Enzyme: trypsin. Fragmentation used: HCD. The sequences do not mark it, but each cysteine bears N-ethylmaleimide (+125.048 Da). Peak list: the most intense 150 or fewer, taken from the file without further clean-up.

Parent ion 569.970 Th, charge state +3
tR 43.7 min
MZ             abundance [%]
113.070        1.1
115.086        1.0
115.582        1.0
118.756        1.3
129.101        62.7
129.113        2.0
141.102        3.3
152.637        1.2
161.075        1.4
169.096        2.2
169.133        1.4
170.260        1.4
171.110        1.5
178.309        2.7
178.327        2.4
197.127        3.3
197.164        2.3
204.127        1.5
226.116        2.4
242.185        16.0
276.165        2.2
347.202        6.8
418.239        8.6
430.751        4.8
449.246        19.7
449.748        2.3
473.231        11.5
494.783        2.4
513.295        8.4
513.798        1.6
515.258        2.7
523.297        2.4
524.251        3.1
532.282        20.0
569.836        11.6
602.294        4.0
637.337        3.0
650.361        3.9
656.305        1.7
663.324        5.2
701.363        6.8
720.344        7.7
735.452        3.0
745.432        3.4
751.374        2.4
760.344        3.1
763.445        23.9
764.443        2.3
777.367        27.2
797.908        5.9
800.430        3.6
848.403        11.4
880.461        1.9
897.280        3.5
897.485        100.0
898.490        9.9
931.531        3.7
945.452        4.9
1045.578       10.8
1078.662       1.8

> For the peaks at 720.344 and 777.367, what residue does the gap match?
Observed difference: 57.023. Matching residue: glycine (G). Residue mass: 57.021.

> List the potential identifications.
IGIIHTGAPAGGMNAATR
Probability: 99%
Next best: none found

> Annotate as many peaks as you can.
- 129.113: imm. R
- 171.110: b2+
- 226.116: internal-GAP
- 276.165: y2+
- 347.202: y3+
- 418.239: y4+
- 430.751: b9++
- 473.231: y10++
- 494.783: b11++
- 515.258: y5-NH3+
- 523.297: b12++
- 532.282: y5+
- 656.305: y14++
- 663.324: y6+
- 720.344: y7+
- 735.452: a8+
- 745.432: b8-H2O+
- 760.344: y8-NH3+
- 763.445: b8+
- 764.443: b8+ 13C
- 777.367: y8+
- 797.908: y17++
- 848.403: y9+
- 931.531: b10+
- 945.452: y10+
- 1045.578: b12+

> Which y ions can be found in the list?
y2, y3, y4, y5, y6, y7, y8, y9, y10, y14 and y17.

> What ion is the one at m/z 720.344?
The m/z 720.344 peak is y7+, meaning the last 7 residues (GMNAATR), charge 1+.

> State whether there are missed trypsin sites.
No missed sites.

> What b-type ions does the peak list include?
b2, b8, b9, b10, b11 and b12.